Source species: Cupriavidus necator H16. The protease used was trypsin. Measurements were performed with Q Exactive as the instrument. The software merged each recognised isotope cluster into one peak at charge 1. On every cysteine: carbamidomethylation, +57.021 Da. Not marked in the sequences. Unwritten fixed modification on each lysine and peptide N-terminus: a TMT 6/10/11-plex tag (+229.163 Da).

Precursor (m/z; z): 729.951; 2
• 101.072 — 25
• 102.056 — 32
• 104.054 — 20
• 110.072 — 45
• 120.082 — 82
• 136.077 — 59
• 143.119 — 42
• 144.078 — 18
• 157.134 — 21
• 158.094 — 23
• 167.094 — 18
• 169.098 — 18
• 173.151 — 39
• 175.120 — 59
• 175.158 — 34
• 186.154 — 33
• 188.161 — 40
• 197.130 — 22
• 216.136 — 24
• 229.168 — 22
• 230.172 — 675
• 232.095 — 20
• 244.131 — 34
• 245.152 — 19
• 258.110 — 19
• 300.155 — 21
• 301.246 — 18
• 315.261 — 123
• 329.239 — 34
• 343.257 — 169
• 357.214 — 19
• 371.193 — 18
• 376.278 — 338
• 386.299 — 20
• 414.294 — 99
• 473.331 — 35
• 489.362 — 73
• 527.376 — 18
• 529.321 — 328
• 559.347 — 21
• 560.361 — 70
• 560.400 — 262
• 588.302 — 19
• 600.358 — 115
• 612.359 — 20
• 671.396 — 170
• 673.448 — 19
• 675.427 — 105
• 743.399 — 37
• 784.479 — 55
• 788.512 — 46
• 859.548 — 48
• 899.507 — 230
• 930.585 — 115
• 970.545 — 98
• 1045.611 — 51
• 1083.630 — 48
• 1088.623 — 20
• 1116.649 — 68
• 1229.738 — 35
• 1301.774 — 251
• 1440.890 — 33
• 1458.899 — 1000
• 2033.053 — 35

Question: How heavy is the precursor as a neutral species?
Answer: 1457.887 Da [(m/z − 1.00728) × 2].

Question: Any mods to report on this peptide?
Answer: None.

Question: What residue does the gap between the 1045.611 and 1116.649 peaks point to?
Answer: The match is alanine (A): gap 71.038, residue mass 71.037.

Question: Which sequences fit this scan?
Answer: LADAAIDAIK
Confidence: high, 99%

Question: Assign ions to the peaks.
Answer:
* 1458.899 = precursor
* 230.172 = whole tag
* 376.278 = y1
* 529.321 = b3
* 560.400 = y3
* 899.507 = b7
* 671.396 = b5
* 343.257 = b1
* 315.261 = a1
* 600.358 = b4
* 930.585 = y7
* 675.427 = y4
* 414.294 = b2
* 970.545 = b8
* 489.362 = y2
* 1116.649 = y9
* 784.479 = b6
* 1045.611 = y8
* 1083.630 = b9
* 859.548 = y6
* 788.512 = y5
* 300.155 = AID internal
* 386.299 = a2
* 258.110 = ADA internal
* 371.193 = DAAI internal

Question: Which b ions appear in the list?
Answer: b1, b2, b3, b4, b5, b6, b7, b8 and b9.

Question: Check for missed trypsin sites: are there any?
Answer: No missed sites.

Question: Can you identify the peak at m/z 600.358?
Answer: m/z: 600.358 | Ion: b4 | Description: the first 4 residues (LADA), charge 1+

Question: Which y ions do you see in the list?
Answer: y1, y2, y3, y4, y5, y6, y7, y8 and y9.